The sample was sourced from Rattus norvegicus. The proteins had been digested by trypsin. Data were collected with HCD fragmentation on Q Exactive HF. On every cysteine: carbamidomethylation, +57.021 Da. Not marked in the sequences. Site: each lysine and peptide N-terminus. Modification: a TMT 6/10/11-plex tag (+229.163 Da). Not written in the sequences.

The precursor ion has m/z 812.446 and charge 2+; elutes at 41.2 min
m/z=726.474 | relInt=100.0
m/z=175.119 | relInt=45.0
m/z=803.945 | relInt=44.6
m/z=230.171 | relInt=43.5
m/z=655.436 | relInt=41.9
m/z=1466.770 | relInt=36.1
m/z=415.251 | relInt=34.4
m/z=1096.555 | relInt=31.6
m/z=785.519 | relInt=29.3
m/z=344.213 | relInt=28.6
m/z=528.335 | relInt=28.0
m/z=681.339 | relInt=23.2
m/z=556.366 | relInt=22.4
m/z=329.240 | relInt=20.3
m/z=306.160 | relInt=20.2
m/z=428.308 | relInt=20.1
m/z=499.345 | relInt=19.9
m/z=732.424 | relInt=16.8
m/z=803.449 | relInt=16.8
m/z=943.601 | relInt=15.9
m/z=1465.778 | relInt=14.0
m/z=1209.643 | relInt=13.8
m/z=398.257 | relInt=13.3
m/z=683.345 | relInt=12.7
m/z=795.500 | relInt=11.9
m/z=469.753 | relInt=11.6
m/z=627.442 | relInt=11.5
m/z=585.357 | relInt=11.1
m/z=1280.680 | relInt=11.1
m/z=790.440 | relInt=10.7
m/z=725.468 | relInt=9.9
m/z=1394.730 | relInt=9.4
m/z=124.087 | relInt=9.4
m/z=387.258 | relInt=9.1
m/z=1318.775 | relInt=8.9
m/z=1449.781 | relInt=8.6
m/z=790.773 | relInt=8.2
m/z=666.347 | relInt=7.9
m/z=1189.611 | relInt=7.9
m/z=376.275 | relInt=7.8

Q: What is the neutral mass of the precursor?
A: Take the m/z, subtract 1.00728, multiply what remains by 2, and you get 1622.877 Da.

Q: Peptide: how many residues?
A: Residue count: 13.

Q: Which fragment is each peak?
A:
175.119: y1 +R
1096.555: y10
1209.643: y11 +I
1280.680: y12 +A
344.213: b1 +N
415.251: b2 +A
528.335: b3 +I
585.357: b4 +G
732.424: b5 +F
1189.611: b10
1449.781: b12 +FL
387.258: a2
803.449: precursor-H2O++
230.171: tag ion

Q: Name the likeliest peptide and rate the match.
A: NAIGFSQGGQFLR
How sure: 99%

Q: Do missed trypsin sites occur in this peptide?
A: No site was missed.

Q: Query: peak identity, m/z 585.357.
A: m/z 585.357: b4, the first 4 residues (NAIG), charge 1+.

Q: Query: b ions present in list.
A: b1, b2, b3, b4, b5, b10 and b12.

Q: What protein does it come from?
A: Palmitoyl-protein thioesterase 1 (Ppt1, P45479), residues 110 to 122.